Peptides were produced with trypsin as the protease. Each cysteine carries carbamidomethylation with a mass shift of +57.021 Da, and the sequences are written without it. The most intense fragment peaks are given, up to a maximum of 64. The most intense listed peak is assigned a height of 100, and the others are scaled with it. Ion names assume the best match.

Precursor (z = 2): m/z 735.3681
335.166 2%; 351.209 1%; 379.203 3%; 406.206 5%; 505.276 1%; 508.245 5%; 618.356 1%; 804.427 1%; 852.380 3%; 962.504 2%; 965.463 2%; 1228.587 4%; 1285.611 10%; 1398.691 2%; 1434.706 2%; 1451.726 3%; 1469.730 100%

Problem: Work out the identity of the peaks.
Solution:
| m/z | ion |
|---|---|
| 1469.730 | p |
| 1285.611 | y13 |
| 406.206 | y4 |
| 508.245 | b5 |
| 1228.587 | y12 |
| 852.380 | b9 |
| 379.203 | b4 |
| 335.166 | y3 |
| 965.463 | b10 |
| 962.504 | y10 |
| 1398.691 | y14 |
| 351.209 | a4 |
| 505.276 | y5 |
| 804.427 | y8 |
| 618.356 | y6 |

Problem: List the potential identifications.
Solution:
#1 ALGHEGTGEIVAMGK 99%

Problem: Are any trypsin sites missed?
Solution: Zero.

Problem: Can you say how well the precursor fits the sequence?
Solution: The expected m/z is 735.3745, making the error -8.7 ppm.